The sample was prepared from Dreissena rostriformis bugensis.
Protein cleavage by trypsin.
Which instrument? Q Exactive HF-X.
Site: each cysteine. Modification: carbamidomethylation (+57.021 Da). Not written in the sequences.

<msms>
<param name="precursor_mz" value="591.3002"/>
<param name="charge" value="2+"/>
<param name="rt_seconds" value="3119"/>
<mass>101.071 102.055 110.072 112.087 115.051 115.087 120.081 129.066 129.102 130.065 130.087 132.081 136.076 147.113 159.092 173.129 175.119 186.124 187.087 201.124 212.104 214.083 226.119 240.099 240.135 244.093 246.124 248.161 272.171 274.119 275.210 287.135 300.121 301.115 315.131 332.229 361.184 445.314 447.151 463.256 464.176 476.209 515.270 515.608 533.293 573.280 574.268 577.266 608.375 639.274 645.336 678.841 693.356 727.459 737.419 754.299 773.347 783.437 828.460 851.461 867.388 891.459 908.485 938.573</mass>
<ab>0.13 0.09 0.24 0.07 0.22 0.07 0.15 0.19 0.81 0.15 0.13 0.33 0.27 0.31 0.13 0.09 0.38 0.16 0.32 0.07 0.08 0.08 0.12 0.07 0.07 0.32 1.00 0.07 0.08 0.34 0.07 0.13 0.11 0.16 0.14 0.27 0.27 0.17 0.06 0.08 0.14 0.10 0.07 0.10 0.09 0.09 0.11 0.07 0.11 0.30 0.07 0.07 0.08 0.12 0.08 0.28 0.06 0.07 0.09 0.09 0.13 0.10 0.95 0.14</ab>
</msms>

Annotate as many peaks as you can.
y1 +K (147.113), y2 +K (275.210), y3 +G (332.229), y4 +I (445.314), y5 +Y (608.375), y6 +E (737.419), y7 +N (851.461), y8 +G (908.485), b2 +SW (274.119), y1-H2O (129.102), y1-NH3 (130.087), y8-NH3 (891.459), a2 (246.124), internal GNE (301.115), internal GNEY (464.176), immonium E (102.055), immonium Y (136.076), immonium W (159.092)

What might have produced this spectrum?
SWGNEYIGKK
Est. probability: 0.99

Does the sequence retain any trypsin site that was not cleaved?
Total missed: 1 (after K9).